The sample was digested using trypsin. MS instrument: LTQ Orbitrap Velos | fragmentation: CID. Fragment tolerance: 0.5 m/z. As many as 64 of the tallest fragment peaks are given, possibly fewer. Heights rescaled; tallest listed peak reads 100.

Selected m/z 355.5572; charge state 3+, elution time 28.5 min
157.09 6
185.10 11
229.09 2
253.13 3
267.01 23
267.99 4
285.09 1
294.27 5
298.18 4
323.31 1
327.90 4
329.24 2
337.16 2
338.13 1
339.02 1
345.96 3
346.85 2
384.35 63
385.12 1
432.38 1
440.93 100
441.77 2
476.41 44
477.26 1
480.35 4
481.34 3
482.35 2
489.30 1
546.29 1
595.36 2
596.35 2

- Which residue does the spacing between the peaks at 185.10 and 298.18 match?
  Observed difference: 113.08. Matching residue: leucine or isoleucine (L/I). Residue mass: 113.08.

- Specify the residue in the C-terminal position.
  The residue is arginine (R).

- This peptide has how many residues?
  Length: 10 residues.

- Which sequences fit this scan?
  1) LAIPVNKPGR	99%

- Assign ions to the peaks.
  185.10: b2; 294.27: y8^3; 298.18: b3; 384.35: y7^2; 440.93: y8^2; 476.41: y9^2

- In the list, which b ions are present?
  b2 and b3.

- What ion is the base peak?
  Identity of m/z 440.93: y8^2 - the last 8 residues (IPVNKPGR), charge 2+.